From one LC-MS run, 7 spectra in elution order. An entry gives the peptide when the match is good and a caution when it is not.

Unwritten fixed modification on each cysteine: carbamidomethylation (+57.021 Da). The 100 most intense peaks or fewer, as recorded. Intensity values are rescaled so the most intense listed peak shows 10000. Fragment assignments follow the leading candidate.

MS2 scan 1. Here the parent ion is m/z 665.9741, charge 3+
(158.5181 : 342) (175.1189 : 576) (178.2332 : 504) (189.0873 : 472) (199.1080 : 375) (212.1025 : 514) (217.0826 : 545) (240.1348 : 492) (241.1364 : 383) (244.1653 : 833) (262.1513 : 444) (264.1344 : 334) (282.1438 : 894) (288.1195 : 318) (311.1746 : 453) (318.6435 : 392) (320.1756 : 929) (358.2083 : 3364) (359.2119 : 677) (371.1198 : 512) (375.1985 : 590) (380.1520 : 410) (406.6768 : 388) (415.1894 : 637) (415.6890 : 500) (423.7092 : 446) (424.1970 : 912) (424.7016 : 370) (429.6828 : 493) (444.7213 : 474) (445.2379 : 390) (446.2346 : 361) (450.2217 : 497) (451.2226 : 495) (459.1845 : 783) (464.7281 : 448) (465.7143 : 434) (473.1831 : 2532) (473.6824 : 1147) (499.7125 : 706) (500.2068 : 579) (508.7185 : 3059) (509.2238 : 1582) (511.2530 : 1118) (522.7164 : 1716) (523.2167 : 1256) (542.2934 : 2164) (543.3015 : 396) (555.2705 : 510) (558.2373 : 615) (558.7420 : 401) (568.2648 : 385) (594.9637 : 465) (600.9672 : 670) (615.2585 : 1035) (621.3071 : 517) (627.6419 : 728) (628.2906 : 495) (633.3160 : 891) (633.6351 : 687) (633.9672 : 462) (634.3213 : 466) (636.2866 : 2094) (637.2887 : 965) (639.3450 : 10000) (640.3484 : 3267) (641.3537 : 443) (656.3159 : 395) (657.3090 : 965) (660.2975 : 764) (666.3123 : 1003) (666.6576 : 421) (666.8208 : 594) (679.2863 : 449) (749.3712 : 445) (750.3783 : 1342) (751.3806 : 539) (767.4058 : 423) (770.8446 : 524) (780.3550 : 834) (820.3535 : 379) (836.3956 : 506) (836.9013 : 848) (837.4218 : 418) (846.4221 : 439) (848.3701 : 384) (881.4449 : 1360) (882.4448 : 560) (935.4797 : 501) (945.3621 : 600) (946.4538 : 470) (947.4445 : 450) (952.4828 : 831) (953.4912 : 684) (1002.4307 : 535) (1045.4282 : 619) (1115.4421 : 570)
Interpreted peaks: y4 at 358.2083; y5 at 445.2379; y6 at 542.2934; y7 at 639.3450; y7 2+ at 320.1756; y8 at 767.4058; y9 at 881.4449; y10 at 952.4828; y16 2+ at 836.9013; b8 at 945.3621; b8 2+ at 473.1831; b9 2+ at 522.7164; b10 2+ at 558.2373; b11 2+ at 615.2585; b12 2+ at 679.2863; y7-H2O 2+ at 311.1746; y8-NH3 at 750.3783; y8-H2O 2+ at 375.1985; b6-H3PO4 at 636.2866; b6-H3PO4 2+ at 318.6435; b8-H3PO4 2+ at 424.1970; b9-H3PO4 at 946.4538; prec-H3PO4 3+ at 633.3160; prec-NH3 3+ at 660.2975; PN internal at 212.1025; PPS-H2O internal at 264.1344; PPS internal at 282.1438; y4 isotope at 359.2119; b8-H3PO4 2+ isotope at 424.7016; b8 2+ isotope at 473.6824; b9 2+ isotope at 523.2167; y6 isotope at 543.3015; b10 2+ isotope at 558.7420; b6-H3PO4 isotope at 637.2887; y7 isotope at 640.3484; y7 2nd isotope at 641.3537; y8-NH3 isotope at 751.3806; y9 isotope at 882.4448; y10 isotope at 953.4912
Potential peptides:
  ADHRSS[+79.9663]PNVANQPPSPGGK	moderate, 80%
  ADHRS[+79.9663]SPNVANQPPSPGGK	very low, 15%

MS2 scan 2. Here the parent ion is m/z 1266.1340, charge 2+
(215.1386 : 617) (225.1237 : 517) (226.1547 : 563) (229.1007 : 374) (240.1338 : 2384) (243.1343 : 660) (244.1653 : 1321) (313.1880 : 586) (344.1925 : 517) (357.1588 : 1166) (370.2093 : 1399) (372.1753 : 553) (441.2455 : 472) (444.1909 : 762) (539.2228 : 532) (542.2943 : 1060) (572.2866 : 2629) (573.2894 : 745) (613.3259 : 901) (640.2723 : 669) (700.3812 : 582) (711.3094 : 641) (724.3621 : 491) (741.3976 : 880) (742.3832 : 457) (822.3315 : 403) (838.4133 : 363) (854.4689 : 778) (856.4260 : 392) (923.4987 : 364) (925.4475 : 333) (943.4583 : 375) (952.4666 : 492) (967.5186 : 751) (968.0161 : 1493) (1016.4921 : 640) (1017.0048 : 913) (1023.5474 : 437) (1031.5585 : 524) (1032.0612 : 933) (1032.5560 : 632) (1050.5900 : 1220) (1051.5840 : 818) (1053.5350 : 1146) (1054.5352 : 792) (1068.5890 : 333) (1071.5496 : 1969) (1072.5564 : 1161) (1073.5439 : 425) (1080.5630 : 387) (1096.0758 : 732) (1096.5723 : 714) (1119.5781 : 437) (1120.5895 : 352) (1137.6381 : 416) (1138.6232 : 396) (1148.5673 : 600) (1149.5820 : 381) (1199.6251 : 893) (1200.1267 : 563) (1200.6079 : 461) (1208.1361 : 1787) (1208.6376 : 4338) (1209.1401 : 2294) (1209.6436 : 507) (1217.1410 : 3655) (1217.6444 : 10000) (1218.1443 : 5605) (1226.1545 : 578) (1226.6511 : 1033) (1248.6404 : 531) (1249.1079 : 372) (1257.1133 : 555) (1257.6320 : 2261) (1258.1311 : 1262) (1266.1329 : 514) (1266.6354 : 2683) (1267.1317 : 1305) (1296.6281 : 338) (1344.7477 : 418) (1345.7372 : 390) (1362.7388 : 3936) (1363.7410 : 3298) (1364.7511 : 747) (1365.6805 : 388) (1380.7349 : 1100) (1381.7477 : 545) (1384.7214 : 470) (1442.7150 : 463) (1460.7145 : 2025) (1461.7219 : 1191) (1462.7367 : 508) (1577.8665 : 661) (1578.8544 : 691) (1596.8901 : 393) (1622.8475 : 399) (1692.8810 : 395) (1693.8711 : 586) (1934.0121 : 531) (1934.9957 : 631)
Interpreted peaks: y2 at 244.1653; y5 at 539.2228; y6 at 640.2723; y7 at 711.3094; y9 at 952.4666; y11 at 1148.5673; y14 at 1460.7145; y16 2+ at 838.4133; y19 2+ at 1016.4921; y20 2+ at 1080.5630; b2 at 243.1343; b3 at 372.1753; b7 at 856.4260; b8 at 943.4583; b9 at 1071.5496; b15 at 1692.8810; y2-H2O at 226.1547; y3-H3PO4 at 313.1880; y4-H3PO4 at 370.2093; y5-H3PO4 at 441.2455; y6-H3PO4 at 542.2943; y7-H3PO4 at 613.3259; y8-H3PO4 at 741.3976; y8-NH3 at 822.3315; y9-H3PO4 at 854.4689; y11-H3PO4 at 1050.5900; y12-H3PO4 at 1137.6381; y14-H3PO4 at 1362.7388; y14-H2O at 1442.7150; y16-H3PO4 at 1577.8665; y19-H3PO4 at 1934.0121; y19-H3PO4 2+ at 967.5186; y20-H3PO4 2+ at 1031.5585; y21-H3PO4 2+ at 1096.0758; b2-H2O at 225.1237; b8-H2O at 925.4475; b9-H2O at 1053.5350; b12-H2O at 1365.6805; b19-H2O 2+ at 1023.5474; a2 at 215.1386; prec-H3PO4 2+ at 1217.1410; prec-H2O 2+ at 1257.1133; prec-NH3 2+ at 1257.6320; prec 2+ at 1266.1329; PM internal at 229.1007; QSK internal at 344.1925; PMQ internal at 357.1588; PMQS internal at 444.1909; PMQSK internal at 572.2866; PMQSK internal isotope at 573.2894; y19-H3PO4 2+ isotope at 968.0161; y20-H3PO4 2+ isotope at 1032.0612; y20-H3PO4 2+ 2nd isotope at 1032.5560; y11-H3PO4 isotope at 1051.5840; b9-H2O isotope at 1054.5352; b9 isotope at 1072.5564; y21-H3PO4 2+ isotope at 1096.5723; prec-H3PO4 2+ isotope at 1217.6444; prec-H3PO4 2+ 2nd isotope at 1218.1443; prec-NH3 2+ isotope at 1258.1311; y14-H3PO4 isotope at 1363.7410; y14-H3PO4 2nd isotope at 1364.7511; y14 isotope at 1461.7219; y14 2nd isotope at 1462.7367; b15 isotope at 1693.8711
Potential peptides:
  ELEKPMQSKPQSPVIQATAGS[+79.9663]PK	very high, 99%

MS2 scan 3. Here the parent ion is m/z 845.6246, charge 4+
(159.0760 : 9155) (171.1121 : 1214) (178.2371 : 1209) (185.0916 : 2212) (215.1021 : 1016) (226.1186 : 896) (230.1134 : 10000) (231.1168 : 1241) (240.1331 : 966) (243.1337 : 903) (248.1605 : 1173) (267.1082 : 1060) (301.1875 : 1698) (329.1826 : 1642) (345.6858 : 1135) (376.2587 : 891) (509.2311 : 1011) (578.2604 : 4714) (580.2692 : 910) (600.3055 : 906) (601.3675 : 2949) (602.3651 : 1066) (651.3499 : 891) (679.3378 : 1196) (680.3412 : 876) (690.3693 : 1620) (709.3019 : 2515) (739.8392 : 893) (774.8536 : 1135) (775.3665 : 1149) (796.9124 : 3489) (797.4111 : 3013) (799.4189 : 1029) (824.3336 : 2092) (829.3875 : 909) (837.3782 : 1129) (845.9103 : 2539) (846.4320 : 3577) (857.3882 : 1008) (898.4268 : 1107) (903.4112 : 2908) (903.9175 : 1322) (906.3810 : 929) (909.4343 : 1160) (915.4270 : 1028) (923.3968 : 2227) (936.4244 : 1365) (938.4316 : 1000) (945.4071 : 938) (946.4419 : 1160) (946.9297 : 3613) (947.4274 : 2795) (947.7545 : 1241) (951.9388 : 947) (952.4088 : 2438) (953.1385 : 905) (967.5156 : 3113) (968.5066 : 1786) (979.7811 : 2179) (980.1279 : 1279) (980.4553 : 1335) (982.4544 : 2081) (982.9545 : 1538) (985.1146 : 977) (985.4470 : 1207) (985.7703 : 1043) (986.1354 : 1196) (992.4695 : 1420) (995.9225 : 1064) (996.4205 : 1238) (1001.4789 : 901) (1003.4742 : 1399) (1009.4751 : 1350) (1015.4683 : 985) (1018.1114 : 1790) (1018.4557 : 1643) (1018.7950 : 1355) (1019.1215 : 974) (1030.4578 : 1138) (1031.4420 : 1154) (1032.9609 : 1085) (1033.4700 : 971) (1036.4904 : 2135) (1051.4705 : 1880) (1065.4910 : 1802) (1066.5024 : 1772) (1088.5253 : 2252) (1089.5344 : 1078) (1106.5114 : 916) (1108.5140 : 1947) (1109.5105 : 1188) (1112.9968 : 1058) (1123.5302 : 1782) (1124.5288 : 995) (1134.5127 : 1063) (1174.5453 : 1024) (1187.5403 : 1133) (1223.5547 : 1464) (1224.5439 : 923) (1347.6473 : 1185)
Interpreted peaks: y2 at 248.1605; y3 at 376.2587; y5 at 601.3675; y5 2+ at 301.1875; y9 at 1065.4910; b2 at 159.0760; b3 at 230.1134; b4 at 329.1826; y9-H3PO4 at 967.5156; y10-H3PO4 at 1134.5127; y16-H3PO4 2+ at 915.4270; y18-H3PO4 2+ at 1001.4789; y21-H3PO4 2+ at 1187.5403; b3 isotope at 231.1168; y5 isotope at 602.3651; y9 isotope at 1066.5024
Potential peptides:
  SAAVLEEHAQEDTAQETHLSS[+79.9663]PAES[+79.9663]PQKTK	moderate, 80%
  SAAVLEEHAQEDTAQETHLS[+79.9663]SPAES[+79.9663]PQKTK	very low, 5%

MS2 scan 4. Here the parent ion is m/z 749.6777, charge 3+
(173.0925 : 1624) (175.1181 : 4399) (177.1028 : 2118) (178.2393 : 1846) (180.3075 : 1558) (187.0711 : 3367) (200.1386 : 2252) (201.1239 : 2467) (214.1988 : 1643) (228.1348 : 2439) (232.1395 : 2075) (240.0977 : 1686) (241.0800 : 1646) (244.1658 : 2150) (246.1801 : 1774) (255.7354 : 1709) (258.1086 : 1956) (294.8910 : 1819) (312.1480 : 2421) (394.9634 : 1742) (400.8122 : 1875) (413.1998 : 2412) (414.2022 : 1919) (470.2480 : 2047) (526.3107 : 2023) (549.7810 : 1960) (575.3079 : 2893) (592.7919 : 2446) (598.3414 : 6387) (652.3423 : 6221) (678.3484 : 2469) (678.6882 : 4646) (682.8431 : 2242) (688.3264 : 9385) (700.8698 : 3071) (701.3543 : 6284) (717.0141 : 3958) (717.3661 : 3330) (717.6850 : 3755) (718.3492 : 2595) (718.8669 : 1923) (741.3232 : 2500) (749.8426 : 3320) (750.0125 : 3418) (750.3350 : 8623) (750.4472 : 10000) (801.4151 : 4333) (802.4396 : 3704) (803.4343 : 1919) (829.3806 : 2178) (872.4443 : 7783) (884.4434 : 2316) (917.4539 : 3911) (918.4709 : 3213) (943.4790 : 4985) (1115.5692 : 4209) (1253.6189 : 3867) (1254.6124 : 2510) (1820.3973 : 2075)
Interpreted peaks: y1 at 175.1181; y5 at 575.3079; y7 at 802.4396; y8 at 917.4539; y10 at 1115.5692; b4 at 470.2480; b5 at 598.3414; y10-NH3 2+ at 549.7810; y11-H3PO4 2+ at 592.7919; prec-H3PO4 3+ at 717.0141
Potential peptides:
  RQQGKSLS[+79.9663]S[+79.9663]PTDNLELSAR	low, 50%
  RQQGKS[+79.9663]LSS[+79.9663]PTDNLELSAR	very low, 35%

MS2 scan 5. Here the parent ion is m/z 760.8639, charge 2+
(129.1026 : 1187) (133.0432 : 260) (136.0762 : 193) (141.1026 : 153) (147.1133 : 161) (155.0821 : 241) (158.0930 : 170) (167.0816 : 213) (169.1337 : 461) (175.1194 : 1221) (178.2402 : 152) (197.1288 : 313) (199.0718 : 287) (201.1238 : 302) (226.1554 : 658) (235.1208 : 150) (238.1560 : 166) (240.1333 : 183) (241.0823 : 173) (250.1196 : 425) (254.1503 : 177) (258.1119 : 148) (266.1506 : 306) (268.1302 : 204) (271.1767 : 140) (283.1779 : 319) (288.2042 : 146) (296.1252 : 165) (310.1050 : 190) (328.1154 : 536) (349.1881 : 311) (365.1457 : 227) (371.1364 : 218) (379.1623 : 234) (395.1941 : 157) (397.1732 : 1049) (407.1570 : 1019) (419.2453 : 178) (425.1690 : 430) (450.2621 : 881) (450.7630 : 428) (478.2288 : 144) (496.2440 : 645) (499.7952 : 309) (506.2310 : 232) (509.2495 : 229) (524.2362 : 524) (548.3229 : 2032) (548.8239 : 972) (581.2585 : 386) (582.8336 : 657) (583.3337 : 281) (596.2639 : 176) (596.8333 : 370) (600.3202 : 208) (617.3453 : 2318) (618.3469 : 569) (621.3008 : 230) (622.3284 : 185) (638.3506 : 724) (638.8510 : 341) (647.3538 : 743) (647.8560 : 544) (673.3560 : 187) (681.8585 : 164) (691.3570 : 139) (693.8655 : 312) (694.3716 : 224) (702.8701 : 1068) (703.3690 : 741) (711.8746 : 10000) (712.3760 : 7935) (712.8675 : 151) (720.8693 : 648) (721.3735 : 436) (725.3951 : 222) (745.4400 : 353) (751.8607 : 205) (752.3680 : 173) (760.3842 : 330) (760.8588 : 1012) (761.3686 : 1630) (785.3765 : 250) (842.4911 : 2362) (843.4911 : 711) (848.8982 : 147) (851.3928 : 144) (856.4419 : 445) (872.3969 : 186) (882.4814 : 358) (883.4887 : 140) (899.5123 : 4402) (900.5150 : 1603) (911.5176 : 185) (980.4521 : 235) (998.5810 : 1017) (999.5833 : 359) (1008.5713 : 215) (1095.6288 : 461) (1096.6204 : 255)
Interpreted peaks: y1 at 175.1194; y2 at 288.2042; y3 at 419.2453; y5 at 617.3453; y6 at 745.4400; y7 at 842.4911; y8 at 899.5123; y8 2+ at 450.2621; y9 at 998.5810; y9 2+ at 499.7952; y10 at 1095.6288; y10 2+ at 548.3229; y1-NH3 at 158.0930; y2-NH3 at 271.1767; y5-NH3 at 600.3202; y8-NH3 at 882.4814; y11-H3PO4 2+ at 582.8336; y12-H3PO4 2+ at 647.3538; b2-H2O at 241.0823; b3-H3PO4 at 328.1154; b4-H3PO4 at 425.1690; b5-H3PO4 at 524.2362; b6-H3PO4 at 581.2585; prec-H3PO4 2+ at 711.8746; prec-H2O 2+ at 751.8607; prec 2+ at 760.8588; GP internal at 155.0821; PV-CO internal at 169.1337; PV internal at 197.1288; PK internal at 226.1554; PVG internal at 254.1503; GPK internal at 283.1779; y8 2+ isotope at 450.7630; y10 2+ isotope at 548.8239; y11-H3PO4 2+ isotope at 583.3337; y5 isotope at 618.3469; y12-H3PO4 2+ isotope at 647.8560; prec-H3PO4 2+ isotope at 712.3760; prec-H2O 2+ isotope at 752.3680; y7 isotope at 843.4911; y8-NH3 isotope at 883.4887; y8 isotope at 900.5150; y9 isotope at 999.5833
Potential peptides:
  [+42.0106]-SES[+79.9663]PVGPKPTMLR	very high, 99%

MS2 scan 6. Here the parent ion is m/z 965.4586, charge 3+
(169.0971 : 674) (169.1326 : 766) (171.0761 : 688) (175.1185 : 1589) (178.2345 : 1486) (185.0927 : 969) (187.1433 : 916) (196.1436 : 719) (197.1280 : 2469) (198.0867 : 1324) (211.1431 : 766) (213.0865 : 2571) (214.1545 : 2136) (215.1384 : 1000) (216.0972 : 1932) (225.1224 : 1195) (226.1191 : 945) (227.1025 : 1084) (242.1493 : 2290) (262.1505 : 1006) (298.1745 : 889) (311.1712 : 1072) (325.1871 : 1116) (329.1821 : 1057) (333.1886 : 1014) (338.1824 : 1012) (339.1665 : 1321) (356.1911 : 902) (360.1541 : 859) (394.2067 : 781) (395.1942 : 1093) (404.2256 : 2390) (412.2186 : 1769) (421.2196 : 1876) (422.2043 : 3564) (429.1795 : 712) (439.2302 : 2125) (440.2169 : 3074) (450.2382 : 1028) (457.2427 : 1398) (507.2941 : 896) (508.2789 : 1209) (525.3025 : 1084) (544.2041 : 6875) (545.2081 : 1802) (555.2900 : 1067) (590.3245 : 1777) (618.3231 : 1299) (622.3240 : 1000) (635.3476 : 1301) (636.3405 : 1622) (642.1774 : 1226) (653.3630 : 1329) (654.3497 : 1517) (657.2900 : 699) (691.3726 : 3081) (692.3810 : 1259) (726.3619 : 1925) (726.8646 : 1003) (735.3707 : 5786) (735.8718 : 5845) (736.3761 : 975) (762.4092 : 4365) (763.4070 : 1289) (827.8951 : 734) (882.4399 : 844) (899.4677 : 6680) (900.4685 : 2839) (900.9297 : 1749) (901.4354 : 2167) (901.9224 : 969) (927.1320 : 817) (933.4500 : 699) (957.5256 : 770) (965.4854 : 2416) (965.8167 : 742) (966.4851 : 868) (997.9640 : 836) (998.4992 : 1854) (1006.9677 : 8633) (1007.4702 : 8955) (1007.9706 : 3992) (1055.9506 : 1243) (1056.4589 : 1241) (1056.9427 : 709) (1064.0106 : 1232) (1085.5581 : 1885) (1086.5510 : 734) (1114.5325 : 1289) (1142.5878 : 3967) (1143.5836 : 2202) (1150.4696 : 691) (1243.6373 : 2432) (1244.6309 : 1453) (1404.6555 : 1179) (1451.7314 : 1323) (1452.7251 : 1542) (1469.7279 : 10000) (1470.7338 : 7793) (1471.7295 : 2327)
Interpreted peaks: y1 at 175.1185; y2 at 262.1505; y3 at 333.1886; y4 at 404.2256; y6 at 590.3245; y7 at 691.3726; y8 at 762.4092; y9 at 899.4677; y9 2+ at 450.2382; y11 at 1085.5581; y12 at 1142.5878; y13 at 1243.6373; y13 2+ at 622.3240; y15 at 1469.7279; y15 2+ at 735.3707; y20 2+ at 1055.9506; b2 at 242.1493; b3 at 356.1911; b4 at 457.2427; y9-NH3 at 882.4399; y15-H2O at 1451.7314; y15-H2O 2+ at 726.3619; y18-H3PO4 2+ at 900.9297; y20-H3PO4 2+ at 1006.9677; b2-NH3 at 225.1224; b3-H2O at 338.1824; b3-NH3 at 339.1665; b4-H2O at 439.2302; b4-NH3 at 440.2169; b6-H2O at 653.3630; b6-NH3 at 654.3497; a2 at 214.1545; PD-CO internal at 185.0927; TI-CO internal at 187.1433; TI-H2O internal at 197.1280; NT-H2O internal at 198.0867; LP internal at 211.1431; PD internal at 213.0865; TI internal at 215.1384; NT internal at 216.0972; PE internal at 227.1025; LNT-H2O internal at 311.1712; LNT internal at 329.1821; PDF internal at 360.1541; PDFS[+79.9663]D internal at 642.1774; y7 isotope at 692.3810; y15-H2O 2+ isotope at 726.8646; y15 2+ isotope at 735.8718; y15 2+ 2nd isotope at 736.3761; y8 isotope at 763.4070; y9 isotope at 900.4685; y18-H3PO4 2+ isotope at 901.4354; y20-H3PO4 2+ isotope at 1007.4702; y20-H3PO4 2+ 2nd isotope at 1007.9706; y20 2+ isotope at 1056.4589; y12 isotope at 1143.5836; y13 isotope at 1244.6309; y15-H2O isotope at 1452.7251; y15 isotope at 1470.7338; y15 2nd isotope at 1471.7295
Potential peptides:
  QLNTITLPDFS[+79.9663]DPETGSVHATSVAASR	very high, 99%

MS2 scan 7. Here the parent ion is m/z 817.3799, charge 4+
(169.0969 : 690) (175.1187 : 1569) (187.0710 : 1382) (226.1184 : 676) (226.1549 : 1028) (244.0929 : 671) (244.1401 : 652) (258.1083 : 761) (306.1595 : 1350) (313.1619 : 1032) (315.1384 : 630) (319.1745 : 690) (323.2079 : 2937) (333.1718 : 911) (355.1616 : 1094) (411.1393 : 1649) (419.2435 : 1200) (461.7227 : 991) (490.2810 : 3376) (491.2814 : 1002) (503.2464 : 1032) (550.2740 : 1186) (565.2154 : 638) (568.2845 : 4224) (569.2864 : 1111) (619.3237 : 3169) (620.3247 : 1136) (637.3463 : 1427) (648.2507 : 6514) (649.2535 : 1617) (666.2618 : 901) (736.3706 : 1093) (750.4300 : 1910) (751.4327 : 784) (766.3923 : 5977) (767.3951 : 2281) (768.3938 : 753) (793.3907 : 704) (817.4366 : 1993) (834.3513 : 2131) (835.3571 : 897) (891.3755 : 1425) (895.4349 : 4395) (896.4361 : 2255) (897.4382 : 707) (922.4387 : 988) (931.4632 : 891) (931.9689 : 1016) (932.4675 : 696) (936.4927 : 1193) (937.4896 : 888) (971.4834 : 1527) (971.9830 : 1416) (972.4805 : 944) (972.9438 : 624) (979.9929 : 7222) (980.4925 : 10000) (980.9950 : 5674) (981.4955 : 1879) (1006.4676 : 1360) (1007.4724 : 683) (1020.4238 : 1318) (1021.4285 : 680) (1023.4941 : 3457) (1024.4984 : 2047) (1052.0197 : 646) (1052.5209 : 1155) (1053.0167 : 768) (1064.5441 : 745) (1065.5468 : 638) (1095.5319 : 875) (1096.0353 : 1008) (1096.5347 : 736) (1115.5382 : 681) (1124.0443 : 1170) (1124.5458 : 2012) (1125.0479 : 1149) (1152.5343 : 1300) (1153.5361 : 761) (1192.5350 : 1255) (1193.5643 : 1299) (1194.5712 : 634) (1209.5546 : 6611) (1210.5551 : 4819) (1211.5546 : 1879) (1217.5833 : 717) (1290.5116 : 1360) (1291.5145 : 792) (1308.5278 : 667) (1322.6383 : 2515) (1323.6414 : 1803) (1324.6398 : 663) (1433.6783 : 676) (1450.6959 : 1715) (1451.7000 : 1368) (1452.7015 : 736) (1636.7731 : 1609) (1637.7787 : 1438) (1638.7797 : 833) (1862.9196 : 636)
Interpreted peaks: y1 at 175.1187; y2 at 306.1595; y3 at 419.2435; y4 at 490.2810; y5 at 619.3237; y6 at 766.3923; y7 at 895.4349; y8 at 1023.4941; y9 at 1152.5343; y10 at 1209.5546; y11 at 1322.6383; y12 at 1450.6959; y13 at 1636.7731; y15 2+ at 931.4632; y16 2+ at 979.9929; y18 2+ at 1052.0197; y19 2+ at 1095.5319; y20 2+ at 1124.0443; b2 at 244.1401; b3 at 411.1393; b5 at 565.2154; b6 at 666.2618; b8 at 834.3513; b9 at 891.3755; b10 at 1020.4238; b14 at 1308.5278; b19 2+ at 972.9438; y8-NH3 at 1006.4676; y8-H2O 2+ at 503.2464; y10-NH3 at 1192.5350; y12-NH3 at 1433.6783; y16-NH3 2+ at 971.4834; y20-NH3 2+ at 1115.5382; b3-H3PO4 at 313.1619; b6-H3PO4 at 568.2845; b6-H2O at 648.2507; b7-H3PO4 2+ at 333.1718; b8-H3PO4 at 736.3706; b9-H3PO4 at 793.3907; b10-H3PO4 at 922.4387; b10-H3PO4 2+ at 461.7227; b14-H2O at 1290.5116; b20-H3PO4 2+ at 980.4925; PA internal at 169.0969; GE internal at 187.0710; PAG internal at 226.1184; PK internal at 226.1549; GEG internal at 244.0929; EQ internal at 258.1083; PPK internal at 323.2079; PAGE internal at 355.1616; PPKWQ internal at 637.3463; PPKWQI internal at 750.4300; y4 isotope at 491.2814; b6-H3PO4 isotope at 569.2864; y5 isotope at 620.3247; b6-H2O isotope at 649.2535; PPKWQI internal isotope at 751.4327; y6 isotope at 767.3951; y6 2nd isotope at 768.3938; b8 isotope at 835.3571; y7 isotope at 896.4361; y7 2nd isotope at 897.4382; y15 2+ isotope at 931.9689; y15 2+ 2nd isotope at 932.4675; y16-NH3 2+ isotope at 971.9830; y16-NH3 2+ 2nd isotope at 972.4805; b20-H3PO4 2+ isotope at 980.9950; b20-H3PO4 2+ 2nd isotope at 981.4955; y8-NH3 isotope at 1007.4724; b10 isotope at 1021.4285; y8 isotope at 1024.4984; y18 2+ isotope at 1052.5209; y18 2+ 2nd isotope at 1053.0167; y19 2+ isotope at 1096.0353; y19 2+ 2nd isotope at 1096.5347; y20 2+ isotope at 1124.5458; y20 2+ 2nd isotope at 1125.0479; y9 isotope at 1153.5361; y10 isotope at 1210.5551; y10 2nd isotope at 1211.5546; b14-H2O isotope at 1291.5145; y11 isotope at 1323.6414; y11 2nd isotope at 1324.6398; y12 isotope at 1451.7000; y12 2nd isotope at 1452.7015; y13 isotope at 1637.7787; y13 2nd isotope at 1638.7797
Potential peptides:
  SRS[+79.9663]PGTPAGEGSGSPPKWQIGEQEFEALMR	high, 85%
  SRSPGT[+79.9663]PAGEGSGSPPKWQIGEQEFEALMR	very low, 10%

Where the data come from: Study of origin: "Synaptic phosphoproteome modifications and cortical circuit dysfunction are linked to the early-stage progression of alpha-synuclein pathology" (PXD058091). Sample: Mus musculus. Sample details: strain: C57; material: sensorimotor cortex homogenate; treatment: alpha-synuclein preformed fibrils; time: 3 months post-injection; extract: phosphopeptide enrichment (PolyMAC). Digestion was done with trypsin. Which instrument and fragmentation? Orbitrap Fusion Lumos and HCD.